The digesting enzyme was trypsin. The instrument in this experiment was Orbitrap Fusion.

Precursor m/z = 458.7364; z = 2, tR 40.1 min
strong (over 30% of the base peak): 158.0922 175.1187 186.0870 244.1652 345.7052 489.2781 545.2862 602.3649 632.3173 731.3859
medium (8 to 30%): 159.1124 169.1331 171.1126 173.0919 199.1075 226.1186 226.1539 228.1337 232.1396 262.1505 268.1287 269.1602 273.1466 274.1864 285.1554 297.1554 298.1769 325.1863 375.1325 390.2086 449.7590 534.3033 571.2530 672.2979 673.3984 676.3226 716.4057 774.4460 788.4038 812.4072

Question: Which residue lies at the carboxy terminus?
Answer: R (arginine).

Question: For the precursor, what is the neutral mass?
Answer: 915.458 Da, from (m/z − 1.00728) × 2.

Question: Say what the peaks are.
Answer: 175.1187 [y1], 545.2862 [y5], 273.1466 [y5 2+], 632.3173 [y6], 731.3859 [y7], 186.0870 [b2], 285.1554 [b3], 268.1287 [b3-NH3], 158.0922 [a2]

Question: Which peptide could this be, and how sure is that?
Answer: NAVSPAMAR [near certain]

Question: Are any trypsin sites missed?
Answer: Count: 0.

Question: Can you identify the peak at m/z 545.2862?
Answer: Ion: y5. m/z: 545.2862. Corresponds to the last 5 residues (PAMAR), charge 1+.